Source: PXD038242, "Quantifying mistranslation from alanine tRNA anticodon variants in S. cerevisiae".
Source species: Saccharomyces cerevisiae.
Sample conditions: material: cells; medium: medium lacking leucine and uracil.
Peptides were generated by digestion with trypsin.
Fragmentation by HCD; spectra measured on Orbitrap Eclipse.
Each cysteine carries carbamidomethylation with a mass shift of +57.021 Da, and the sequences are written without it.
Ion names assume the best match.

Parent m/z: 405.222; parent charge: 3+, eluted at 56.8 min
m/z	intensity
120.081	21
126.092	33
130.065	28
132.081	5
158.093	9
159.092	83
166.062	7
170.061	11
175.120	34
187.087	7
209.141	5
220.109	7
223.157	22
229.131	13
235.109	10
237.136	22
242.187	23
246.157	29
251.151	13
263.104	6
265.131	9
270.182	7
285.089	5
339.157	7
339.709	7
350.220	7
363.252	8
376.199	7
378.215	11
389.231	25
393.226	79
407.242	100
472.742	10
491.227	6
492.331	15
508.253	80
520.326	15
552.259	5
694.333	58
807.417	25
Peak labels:
175.120 y1 +R
246.157 y2 +A
393.226 y3 +F
508.253 y4 +D
694.333 y5 +W
807.417 y6 +I
472.742 y7++ +H
270.182 b2 +K[Acetyl]V
407.242 b3 +H
520.326 b4 +I
158.093 y1-NH3
229.131 y2-NH3
376.199 y3-NH3
491.227 y4-NH3
339.157 y5-NH3++
389.231 b3-H2O
242.187 a2
492.331 a4
209.141 int(VH-CO)
223.157 int(HI-CO)
235.109 int(DF-CO)
237.136 int(VH)
251.151 int(HI)
263.104 int(DF)
350.220 int(VHI)
552.259 int(HIWD)
120.081 imm(F)
126.092 imm(K(ac)-NH3)
159.092 imm(W)
Proposed peptides:
* K[Acetyl]VHIWDFAR 98%
PTMs: acetylation on K1
Share of listed intensity explained: 88%
From protein: Glutamate--tRNA ligase, cytoplasmic (GUS1, P46655)